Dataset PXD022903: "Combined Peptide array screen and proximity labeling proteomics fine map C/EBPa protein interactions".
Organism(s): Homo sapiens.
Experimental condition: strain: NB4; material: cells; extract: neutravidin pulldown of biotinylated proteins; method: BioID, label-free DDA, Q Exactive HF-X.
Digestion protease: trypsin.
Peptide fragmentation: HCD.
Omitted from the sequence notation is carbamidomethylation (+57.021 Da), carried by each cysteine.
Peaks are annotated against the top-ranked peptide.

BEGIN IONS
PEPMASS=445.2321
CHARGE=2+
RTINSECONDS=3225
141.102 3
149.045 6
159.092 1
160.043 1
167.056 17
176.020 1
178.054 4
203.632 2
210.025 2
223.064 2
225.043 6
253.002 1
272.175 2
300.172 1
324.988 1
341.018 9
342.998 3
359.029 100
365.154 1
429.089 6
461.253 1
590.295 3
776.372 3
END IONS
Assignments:
461.253 → y4
590.295 → y5
776.372 → y6
300.172 → b2
272.175 → a2
159.092 → Imm-W
Candidates: {"LWEAGWK": "fairly high"}
Modified residues: none
Error: +0.3 ppm
Matched intensity: 7%
Backbone bonds with an ion: 3 of 6
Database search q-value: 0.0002
Source protein: 5'-3' exoribonuclease 2 (XRN2, Q9H0D6)
Species: Homo sapiens
Precursor neutral mass: 888.450 Da